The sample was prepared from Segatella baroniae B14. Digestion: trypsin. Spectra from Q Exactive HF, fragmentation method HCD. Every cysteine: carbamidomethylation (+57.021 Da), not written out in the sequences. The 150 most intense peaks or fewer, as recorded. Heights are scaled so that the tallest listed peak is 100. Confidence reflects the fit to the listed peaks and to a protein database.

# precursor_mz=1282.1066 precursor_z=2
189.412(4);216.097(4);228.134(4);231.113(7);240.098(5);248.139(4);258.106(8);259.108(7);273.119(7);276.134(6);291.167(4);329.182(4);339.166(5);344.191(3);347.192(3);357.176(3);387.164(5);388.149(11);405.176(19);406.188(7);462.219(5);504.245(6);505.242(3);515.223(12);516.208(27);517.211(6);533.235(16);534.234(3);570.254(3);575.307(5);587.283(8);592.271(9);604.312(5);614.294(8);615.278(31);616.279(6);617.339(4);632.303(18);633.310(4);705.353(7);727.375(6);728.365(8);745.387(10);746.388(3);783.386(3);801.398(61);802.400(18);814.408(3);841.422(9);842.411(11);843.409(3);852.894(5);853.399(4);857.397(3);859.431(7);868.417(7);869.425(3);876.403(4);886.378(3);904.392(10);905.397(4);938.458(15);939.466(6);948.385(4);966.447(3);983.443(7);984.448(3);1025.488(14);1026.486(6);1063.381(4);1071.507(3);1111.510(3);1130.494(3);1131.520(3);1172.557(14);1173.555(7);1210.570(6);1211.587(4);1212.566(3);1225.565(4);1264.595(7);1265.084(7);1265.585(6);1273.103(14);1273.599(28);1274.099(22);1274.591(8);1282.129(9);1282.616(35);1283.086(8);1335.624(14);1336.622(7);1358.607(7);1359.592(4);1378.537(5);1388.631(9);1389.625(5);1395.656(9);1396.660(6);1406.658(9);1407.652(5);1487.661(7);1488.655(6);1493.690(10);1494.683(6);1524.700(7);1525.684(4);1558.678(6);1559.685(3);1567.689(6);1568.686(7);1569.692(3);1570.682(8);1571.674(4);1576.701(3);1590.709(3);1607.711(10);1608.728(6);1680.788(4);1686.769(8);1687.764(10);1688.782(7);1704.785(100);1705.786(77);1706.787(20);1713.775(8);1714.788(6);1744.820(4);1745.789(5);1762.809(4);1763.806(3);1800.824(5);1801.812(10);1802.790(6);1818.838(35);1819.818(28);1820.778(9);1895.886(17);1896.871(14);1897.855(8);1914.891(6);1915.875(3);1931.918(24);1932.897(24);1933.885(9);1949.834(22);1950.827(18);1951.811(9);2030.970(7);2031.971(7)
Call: QFEQVLNPNSAYFSHPELDEAK
Confidence in the match: 0.99
Not ruled out: n/a
Chemical formula: C115H167N29O38 | Error: -1.6 ppm | Explained intensity: 63% | Bonds covered: 16 of 21 | From protein: Thioredoxin family protein (PBR_1467, D8DTI3) | Taxon: Segatella baroniae | Observed mass: 2562.199 Da | Residues the ladder does not order: Q1-F2, P8-N9, P16-E17, E20-K22
Fragment annotation: 228.134 (int(QV)), 240.098 (int(EQ-18)), 248.139 (a2), 258.106 (int(EQ)), 273.119 (int(NSA)), 276.134 (b2), 329.182 (y3-18), 339.166 (int(EQV-18)), 347.192 (y3), 357.176 (int(EQV)), 387.164 (b3-18), 388.149 (b3-17), 405.176 (b3), 462.219 (y4), 504.245 (int(FEQV)), 505.242 (a4), 515.223 (b4-18), 516.208 (b4-17), 517.211 (b4-17 iso1), 533.235 (b4), 534.234 (b4 iso1), 575.307 (y5), 604.312 (a5), 614.294 (b5-18), 615.278 (b5-17), 616.279 (b5-17 iso1), 632.303 (b5), 633.310 (b5 iso1), 727.375 (b6-18), 728.365 (b6-17), 745.387 (b6), 746.388 (b6 iso1), 783.386 (y7-18), 801.398 (y7), 802.400 (y7 iso1), 841.422 (b7-18), 842.411 (b7-17), 843.409 (b7-17 iso1), 852.894 (y15^2), 853.399 (y15^2 iso1), 859.431 (b7), 938.458 (y8), 939.466 (y8 iso1), 1025.488 (y9), 1026.486 (y9 iso1), 1071.507 (y19-17^2), 1172.557 (y10), 1173.555 (y10 iso1), 1273.103 (parent-18^2), 1273.599 (parent-17^2), 1274.099 (parent-17^2 iso1), 1274.591 (parent-17^2 iso2), 1335.624 (y11), 1336.622 (y11 iso1), 1406.658 (y12), 1407.652 (y12 iso1), 1493.690 (y13), 1494.683 (y13 iso1), 1590.709 (y14-17), 1686.769 (y15-18), 1687.764 (y15-17), 1704.785 (y15), 1705.786 (y15 iso1), 1706.787 (y15 iso2), 1744.820 (b15-18), 1745.789 (b15-17), 1762.809 (b15), 1763.806 (b15 iso1), 1800.824 (y16-18), 1801.812 (y16-17), 1818.838 (y16), 1914.891 (y17-17), 1931.918 (y17), 2030.970 (y18), 2031.971 (y18 iso1)